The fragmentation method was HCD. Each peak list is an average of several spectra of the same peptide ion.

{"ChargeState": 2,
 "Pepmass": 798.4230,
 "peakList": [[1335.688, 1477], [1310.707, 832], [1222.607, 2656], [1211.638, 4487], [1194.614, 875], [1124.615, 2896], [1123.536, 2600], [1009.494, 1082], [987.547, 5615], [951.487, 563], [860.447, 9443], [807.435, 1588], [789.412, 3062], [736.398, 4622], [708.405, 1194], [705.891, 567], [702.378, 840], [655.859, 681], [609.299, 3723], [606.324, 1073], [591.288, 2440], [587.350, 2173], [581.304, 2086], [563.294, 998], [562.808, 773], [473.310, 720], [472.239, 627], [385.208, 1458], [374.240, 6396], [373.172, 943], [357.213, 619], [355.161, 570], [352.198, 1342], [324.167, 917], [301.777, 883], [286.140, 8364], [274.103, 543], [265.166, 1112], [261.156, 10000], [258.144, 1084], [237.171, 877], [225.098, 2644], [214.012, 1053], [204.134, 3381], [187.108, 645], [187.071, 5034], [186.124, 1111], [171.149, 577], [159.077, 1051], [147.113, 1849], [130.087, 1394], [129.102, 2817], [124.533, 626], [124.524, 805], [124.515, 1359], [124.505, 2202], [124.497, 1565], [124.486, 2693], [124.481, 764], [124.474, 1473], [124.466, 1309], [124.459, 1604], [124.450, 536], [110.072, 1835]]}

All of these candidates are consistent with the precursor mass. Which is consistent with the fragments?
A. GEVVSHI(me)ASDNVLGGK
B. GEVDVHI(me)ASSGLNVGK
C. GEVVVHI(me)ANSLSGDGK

A fits best.

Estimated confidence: firm, 99%
Ion assignments: 110.072 [imm H] | 129.102 [y1-H2O] | 130.087 [y1-NH3] | 147.113 [y1] | 159.077 [a2] | 186.124 [y2-H2O] | 187.071 [b2] | 187.108 [y2-NH3] | 204.134 [y2] | 225.098 [int SH] | 237.171 [int HI(me)-CO] | 258.144 [a3] | 261.156 [y3] | 265.166 [int HI(me)] | 274.103 [int ASD] | 286.140 [b3] | 324.167 [int VSH] | 352.198 [int SHI(me)] | 357.213 [y4-NH3] | 374.240 [y4] | 385.208 [b4] | 472.239 [b5] | 473.310 [y5] | 562.808 [y11 2+] | 581.304 [a6] | 587.350 [y6] | 591.288 [b6-H2O] | 606.324 [y12 2+] | 609.299 [b6] | 655.859 [y13 2+] | 702.378 [y7] | 708.405 [a7] | 736.398 [b7] | 789.412 [y8] | 807.435 [b8] | 860.447 [y9] | 987.547 [y10] | 1009.494 [b10] | 1123.536 [b11] | 1124.615 [y11] | 1194.614 [y12-NH3] | 1211.638 [y12] | 1222.607 [b12] | 1310.707 [y13] | 1335.688 [b13]